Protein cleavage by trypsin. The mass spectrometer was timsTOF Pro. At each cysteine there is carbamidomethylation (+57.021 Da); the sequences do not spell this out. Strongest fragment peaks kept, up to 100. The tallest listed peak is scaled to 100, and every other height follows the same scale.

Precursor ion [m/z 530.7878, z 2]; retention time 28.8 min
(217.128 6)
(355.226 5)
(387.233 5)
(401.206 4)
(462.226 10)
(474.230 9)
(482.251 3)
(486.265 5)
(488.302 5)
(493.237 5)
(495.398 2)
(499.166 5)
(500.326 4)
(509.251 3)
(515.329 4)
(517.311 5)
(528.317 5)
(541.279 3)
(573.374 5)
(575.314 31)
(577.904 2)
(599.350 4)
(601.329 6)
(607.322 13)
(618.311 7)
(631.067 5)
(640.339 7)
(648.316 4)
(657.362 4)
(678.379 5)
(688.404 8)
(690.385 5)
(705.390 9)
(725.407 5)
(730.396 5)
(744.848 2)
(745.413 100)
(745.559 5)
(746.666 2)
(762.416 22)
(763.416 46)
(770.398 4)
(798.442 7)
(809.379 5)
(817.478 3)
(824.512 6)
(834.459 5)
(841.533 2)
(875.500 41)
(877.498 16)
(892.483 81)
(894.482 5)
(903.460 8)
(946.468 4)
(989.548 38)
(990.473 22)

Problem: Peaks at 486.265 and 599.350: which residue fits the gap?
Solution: The gap equals 113.085 and corresponds to leucine or isoleucine (L/I), which has a residue mass of 113.084.

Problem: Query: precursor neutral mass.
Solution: It comes to 1059.561 Da, via (m/z − 1.00728) × 2.

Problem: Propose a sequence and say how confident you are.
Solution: APFGILESAR
Assignment confidence: very strong
Could also be: none found

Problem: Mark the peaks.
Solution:
| m/z | ion |
|---|---|
| 462.226 | y4 |
| 486.265 | b5 |
| 528.317 | internal-PFGIL |
| 575.314 | y5 |
| 599.350 | b6 |
| 688.404 | y6 |
| 745.413 | y7 |
| 892.483 | y8 |
| 989.548 | y9 |

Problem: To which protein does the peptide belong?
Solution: ACT domain-containing protein (PDIGIT_LOCUS11800, A0A9W4UQT8), residues 284 to 293.

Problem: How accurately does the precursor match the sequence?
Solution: From the calculated m/z, 530.7929, an error of -9.7 ppm follows.

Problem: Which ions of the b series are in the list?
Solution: b5 and b6.

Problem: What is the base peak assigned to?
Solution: mz=745.413; ion=y7; description=the last 7 residues (GILESAR), charge 1+